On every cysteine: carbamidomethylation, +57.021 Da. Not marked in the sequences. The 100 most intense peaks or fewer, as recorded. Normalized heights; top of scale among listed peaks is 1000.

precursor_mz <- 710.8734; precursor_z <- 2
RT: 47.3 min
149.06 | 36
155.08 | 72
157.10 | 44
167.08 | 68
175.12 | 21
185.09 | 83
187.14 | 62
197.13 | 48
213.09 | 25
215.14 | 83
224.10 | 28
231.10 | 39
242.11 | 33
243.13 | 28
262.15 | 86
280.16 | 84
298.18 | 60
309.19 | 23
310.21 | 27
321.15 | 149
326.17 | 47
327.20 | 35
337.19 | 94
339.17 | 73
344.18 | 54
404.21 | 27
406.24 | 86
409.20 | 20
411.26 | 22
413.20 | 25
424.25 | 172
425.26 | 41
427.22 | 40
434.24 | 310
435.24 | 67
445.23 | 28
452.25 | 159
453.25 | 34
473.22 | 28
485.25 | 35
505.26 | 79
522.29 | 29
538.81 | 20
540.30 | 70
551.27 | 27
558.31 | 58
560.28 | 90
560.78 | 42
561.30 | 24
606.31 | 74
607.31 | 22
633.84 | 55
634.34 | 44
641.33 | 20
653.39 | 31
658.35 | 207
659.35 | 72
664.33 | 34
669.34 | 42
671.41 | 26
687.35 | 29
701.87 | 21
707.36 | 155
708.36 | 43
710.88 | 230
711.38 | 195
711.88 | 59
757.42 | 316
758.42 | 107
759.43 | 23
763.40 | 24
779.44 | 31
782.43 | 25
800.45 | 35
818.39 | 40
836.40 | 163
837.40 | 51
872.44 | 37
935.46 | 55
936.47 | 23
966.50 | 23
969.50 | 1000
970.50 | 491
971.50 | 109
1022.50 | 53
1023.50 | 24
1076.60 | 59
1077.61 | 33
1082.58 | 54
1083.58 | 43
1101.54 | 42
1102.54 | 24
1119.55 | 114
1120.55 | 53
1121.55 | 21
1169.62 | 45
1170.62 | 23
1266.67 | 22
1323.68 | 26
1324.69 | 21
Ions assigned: 175.12 = y1 +R, 262.15 = y2 +S, 561.30 = y5 +GIE, 658.35 = y6 +P, 757.42 = y7 +V, 872.44 = y8 +D, 969.50 = y9 +P, 485.25 = y9^2+, 1082.58 = y10 +L, 1169.62 = y11 +S, 1266.67 = y12 +P, 633.84 = y12^2+, 1323.68 = y13 +G, 155.08 = b2 +PG, 339.17 = b4 +PS, 452.25 = b5 +L, 664.33 = b7 +PD, 763.40 = b8 +V, 641.33 = y6-17, 321.15 = b4-18, 434.24 = b5-18, 424.25 = a5, 701.87 = p-18^2+, 710.88 = p^2+, 157.10 = internal PS-28, 167.08 = internal PS-18, 185.09 = internal PS, 197.13 = internal VP, 213.09 = internal PD, 215.14 = internal IE-28, 224.10 = internal GPS-18, 242.11 = internal GPS, 243.13 = internal IE, 280.16 = internal PSL-18, 298.18 = internal PSL, 326.17 = internal LPD, 409.20 = internal PDVP, 413.20 = internal SLPD, 425.26 = a5 isotope, 435.24 = b5-18 isotope, 453.25 = b5 isotope, 634.34 = y12^2+ isotope, 659.35 = y6 isotope, 711.38 = p^2+ isotope, 711.88 = p^2+ 2nd isotope, 758.42 = y7 isotope, 759.43 = y7 2nd isotope, 970.50 = y9 isotope, 971.50 = y9 2nd isotope, 1083.58 = y10 isotope, 1170.62 = y11 isotope, 1324.69 = y13 isotope
Top hit: PGPSLPDVPGIESR (prob. 0.99)
Modifications: none; Molecular formula: C62H101N17O21; Backbone bonds with an ion: 11 of 13; Measured neutral mass: 1419.732 Da; Residues whose order the peaks leave open: G10-E12

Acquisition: This one is from Homo sapiens. Tandem mass spectra were obtained by HCD.